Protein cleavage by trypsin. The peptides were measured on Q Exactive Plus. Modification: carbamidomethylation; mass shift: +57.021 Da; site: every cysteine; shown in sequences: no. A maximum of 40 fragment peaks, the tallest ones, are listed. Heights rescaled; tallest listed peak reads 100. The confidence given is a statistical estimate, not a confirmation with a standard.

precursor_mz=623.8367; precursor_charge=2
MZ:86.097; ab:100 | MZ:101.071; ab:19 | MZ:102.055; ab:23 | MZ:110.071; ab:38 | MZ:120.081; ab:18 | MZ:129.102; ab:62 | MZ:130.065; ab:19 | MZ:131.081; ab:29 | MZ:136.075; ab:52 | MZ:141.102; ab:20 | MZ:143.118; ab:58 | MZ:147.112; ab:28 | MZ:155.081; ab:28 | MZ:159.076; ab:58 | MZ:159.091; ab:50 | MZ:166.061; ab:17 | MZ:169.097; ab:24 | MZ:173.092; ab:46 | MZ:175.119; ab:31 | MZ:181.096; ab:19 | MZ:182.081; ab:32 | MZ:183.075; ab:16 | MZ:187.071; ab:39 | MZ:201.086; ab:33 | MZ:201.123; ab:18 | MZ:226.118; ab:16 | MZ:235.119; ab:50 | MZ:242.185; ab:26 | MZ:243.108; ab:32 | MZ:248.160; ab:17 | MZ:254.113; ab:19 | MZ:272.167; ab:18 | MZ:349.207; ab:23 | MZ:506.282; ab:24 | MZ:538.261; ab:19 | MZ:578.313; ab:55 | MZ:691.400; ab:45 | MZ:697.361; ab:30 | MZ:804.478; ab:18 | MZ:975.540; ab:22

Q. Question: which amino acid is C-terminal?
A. K, that is, lysine.

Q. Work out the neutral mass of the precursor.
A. From (m/z − 1.00728) × 2 we get 1245.659 Da.

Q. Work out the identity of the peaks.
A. 147.112: y1; 248.160: y2; 349.207: y3; 578.313: y5; 691.400: y6; 804.478: y7; 975.540: y9; 201.086: b2; 129.102: y1-18; 183.075: b2-18; 254.113: b3-18; 538.261: b6-18; 102.055: a1; 173.092: a2; 243.108: int(AGN); 86.097: imm. L/I; 101.071: imm. Q

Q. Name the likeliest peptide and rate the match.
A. EAAGNLLTQTTK, confident

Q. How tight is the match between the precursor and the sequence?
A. Error in ppm: +1.9 (calculated m/z 623.8355).

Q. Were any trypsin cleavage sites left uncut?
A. Zero missed sites.

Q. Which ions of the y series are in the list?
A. y1, y2, y3, y5, y6, y7 and y9.

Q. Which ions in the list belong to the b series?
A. b2.